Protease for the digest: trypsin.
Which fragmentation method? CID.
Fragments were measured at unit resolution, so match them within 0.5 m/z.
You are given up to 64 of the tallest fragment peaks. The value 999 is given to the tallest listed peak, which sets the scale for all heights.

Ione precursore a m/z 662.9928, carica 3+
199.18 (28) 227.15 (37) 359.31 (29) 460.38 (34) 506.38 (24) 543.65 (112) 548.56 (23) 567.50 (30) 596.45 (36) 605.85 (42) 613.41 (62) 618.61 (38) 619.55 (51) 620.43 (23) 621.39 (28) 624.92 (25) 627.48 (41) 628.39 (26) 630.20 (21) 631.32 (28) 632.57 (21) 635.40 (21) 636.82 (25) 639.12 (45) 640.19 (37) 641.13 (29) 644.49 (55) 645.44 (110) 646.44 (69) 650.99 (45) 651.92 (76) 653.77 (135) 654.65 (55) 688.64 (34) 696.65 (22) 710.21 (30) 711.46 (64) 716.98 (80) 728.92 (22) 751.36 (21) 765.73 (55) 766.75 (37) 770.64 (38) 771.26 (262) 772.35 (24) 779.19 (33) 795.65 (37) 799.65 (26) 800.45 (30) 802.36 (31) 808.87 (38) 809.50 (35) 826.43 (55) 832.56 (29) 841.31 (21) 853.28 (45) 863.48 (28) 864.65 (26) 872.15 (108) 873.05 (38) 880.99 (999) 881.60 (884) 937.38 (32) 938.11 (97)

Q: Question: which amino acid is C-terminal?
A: The residue is lysine (K).

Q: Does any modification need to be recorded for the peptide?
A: The answer is no.

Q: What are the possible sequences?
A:
#1 LLGSSFEAKDIDDAQYSK: confident, 99%

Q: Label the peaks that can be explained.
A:
227.15 b(2)
596.45 y(5)
711.46 y(6)
826.43 y(7)
872.15 y(16)-H2O^2+
880.99 y(16)^2+

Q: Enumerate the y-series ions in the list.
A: y5, y6, y7 and y16.

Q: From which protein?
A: Cadherin domain-containing protein (A0A8W8LX26), residues 1392 to 1409 (shared; other genes: 3).